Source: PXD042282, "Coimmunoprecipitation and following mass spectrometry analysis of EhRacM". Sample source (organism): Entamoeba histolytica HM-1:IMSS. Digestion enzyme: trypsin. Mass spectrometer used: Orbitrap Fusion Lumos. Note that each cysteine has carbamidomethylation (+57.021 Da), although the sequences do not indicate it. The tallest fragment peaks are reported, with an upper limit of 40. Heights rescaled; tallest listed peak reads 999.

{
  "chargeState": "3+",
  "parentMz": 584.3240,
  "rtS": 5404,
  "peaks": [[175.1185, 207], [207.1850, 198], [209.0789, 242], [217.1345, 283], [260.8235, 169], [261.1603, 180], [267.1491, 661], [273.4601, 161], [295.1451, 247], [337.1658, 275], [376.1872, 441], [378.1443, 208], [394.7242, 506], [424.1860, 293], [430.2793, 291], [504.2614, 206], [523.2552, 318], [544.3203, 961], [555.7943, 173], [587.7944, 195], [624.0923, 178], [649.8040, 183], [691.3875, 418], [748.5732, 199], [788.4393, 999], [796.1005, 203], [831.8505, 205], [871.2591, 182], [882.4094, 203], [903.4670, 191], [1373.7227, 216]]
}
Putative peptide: FFEVILVDPFNAAIR (confidence 0.99)
Calculated monoisotopic mass: 1749.9454 Da
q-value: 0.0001
Protein match: Ribosomal protein L15 (EHI_020300, C4M7U2)
Residues: 129-143
Species: Entamoeba histolytica
Observed mass: 1749.950 Da
Order taken from the database: I5-V7, A12-I14
Marked peaks:
175.1185 → y1
267.1491 → a2
295.1451 → b2
376.1872 → internal-FEV
394.7242 → y7^2
424.1860 → b3
430.2793 → y4
523.2552 → b4
544.3203 → y5
691.3875 → y6
788.4393 → y7
903.4670 → y8